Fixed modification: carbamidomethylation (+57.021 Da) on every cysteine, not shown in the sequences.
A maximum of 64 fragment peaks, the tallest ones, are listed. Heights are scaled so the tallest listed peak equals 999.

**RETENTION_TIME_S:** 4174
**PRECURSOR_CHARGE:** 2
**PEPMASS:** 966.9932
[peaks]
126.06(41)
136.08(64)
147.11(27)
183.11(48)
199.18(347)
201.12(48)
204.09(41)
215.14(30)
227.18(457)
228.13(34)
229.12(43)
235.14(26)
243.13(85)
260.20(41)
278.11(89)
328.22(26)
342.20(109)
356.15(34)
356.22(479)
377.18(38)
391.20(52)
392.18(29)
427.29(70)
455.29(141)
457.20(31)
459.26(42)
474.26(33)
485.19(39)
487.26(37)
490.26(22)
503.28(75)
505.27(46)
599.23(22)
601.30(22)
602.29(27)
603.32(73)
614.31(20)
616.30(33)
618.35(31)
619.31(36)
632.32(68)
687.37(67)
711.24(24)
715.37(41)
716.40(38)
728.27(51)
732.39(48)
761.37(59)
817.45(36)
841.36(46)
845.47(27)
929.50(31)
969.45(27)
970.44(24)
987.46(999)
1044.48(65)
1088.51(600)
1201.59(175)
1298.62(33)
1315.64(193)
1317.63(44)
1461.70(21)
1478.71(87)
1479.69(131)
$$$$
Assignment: LLEVYNLTPEEENELK
Estimated confidence: firm
Next best: n/a
PTMs: none | Theoretical neutral mass: 1931.9728 Da | Precursor mass error: -0.5 ppm | Explained intensity: 83% | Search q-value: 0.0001 | Protein's organism: Plasmodium falciparum | Precursor neutral mass: 1931.972 Da
Annotated peaks:
147.11 y(1)
260.20 y(2)
503.28 y(4)
632.32 y(5)
761.37 y(6)
987.46 y(8)
1088.51 y(9)
1201.59 y(10)
601.30 y(10)^2
1315.64 y(11)
1478.71 y(12)
227.18 b(2)
356.22 b(3)
455.29 b(4)
618.35 b(5)
732.39 b(6)
845.47 b(7)
614.31 y(5)-H2O
969.45 y(8)-H2O
970.44 y(8)-NH3
1298.62 y(11)-NH3
715.37 b(6)-NH3
929.50 b(8)-NH3
199.18 a(2)
328.22 a(3)
427.29 a(4)
201.12 internal EV-CO
215.14 internal LT
228.13 internal NL
229.12 internal EV
243.13 internal LE
278.11 internal YN
342.20 internal LEV
377.18 internal VYN
391.20 internal YNL
392.18 internal EVY
490.26 internal VYNL
505.27 internal LEVY
599.23 internal PEEEN
728.27 internal PEEENE
136.08 immonium Y

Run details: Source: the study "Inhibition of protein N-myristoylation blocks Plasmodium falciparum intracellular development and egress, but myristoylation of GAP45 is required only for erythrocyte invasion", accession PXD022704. Taxon: Plasmodium falciparum 3D7. The sample: strain: 3D7; material: schizont-stage parasites (saponin-lysed infected erythrocytes); treatment: vehicle (DMSO); time: 11 hours labelling, 34 to 45 hours post-invasion; medium: RPMI 1640 with Albumax II; extract: YnMyr-labelled proteins, neutravidin enriched. For digestion, trypsin was used. Instrument of acquisition: Q Exactive.